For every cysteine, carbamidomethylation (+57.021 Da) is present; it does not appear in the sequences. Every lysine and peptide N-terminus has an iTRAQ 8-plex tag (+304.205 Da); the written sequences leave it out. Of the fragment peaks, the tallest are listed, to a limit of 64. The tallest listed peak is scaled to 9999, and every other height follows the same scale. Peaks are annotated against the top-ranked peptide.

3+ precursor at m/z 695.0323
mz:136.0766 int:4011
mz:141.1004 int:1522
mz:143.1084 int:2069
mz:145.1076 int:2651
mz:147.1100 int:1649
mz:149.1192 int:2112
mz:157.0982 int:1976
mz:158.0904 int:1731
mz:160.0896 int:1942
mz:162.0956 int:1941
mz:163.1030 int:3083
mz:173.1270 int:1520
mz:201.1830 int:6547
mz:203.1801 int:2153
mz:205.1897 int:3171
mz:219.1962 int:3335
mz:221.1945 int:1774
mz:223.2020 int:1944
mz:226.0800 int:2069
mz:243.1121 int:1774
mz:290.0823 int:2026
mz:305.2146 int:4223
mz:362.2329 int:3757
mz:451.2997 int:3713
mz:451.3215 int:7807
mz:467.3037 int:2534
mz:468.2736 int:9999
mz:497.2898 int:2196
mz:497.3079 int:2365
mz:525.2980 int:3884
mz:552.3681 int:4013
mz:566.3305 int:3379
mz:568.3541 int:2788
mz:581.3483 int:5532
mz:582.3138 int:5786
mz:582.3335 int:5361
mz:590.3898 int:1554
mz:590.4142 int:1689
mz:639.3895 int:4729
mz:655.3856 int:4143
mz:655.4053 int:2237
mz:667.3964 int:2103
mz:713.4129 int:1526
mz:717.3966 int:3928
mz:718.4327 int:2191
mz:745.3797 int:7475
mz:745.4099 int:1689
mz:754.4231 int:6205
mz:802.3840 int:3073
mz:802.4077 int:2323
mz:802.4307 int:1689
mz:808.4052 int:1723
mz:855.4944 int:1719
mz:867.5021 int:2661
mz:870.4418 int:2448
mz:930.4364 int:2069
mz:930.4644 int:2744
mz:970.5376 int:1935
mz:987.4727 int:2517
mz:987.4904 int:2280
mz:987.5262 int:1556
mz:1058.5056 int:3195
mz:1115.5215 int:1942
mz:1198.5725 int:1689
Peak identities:
m/z 451.3215: y1
m/z 667.3964: y3
m/z 754.4231: y4
m/z 867.5021: y5
m/z 362.2329: b1
m/z 525.2980: b2
m/z 582.3138: b3
m/z 745.3797: b4
m/z 802.4077: b5
m/z 930.4644: b6
m/z 987.4904: b7
m/z 1058.5056: b8
m/z 1115.5215: b9
m/z 1198.5725: b10-H2O
m/z 497.3079: a2
m/z 136.0766: Imm-Y
m/z 305.2146: cleaved tag
Peptide matches:
1. GYGYGQGAGTLSTDK, probability 98%
PTMs: only the fixed ones | Molecular formula: C77[13C]14H143N23[15N]2O30 | Precursor error: -4.4 ppm | Bond coverage: 13 of 14 | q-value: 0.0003 | Protein's organism: Felis catus | Order not shown by the fragments: T13-D14

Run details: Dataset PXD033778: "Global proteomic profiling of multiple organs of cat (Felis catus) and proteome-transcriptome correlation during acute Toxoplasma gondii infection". Source species: Felis catus. Sample conditions: time: 7 days post-infection. The protease used was trypsin. Data acquired on TripleTOF 5600.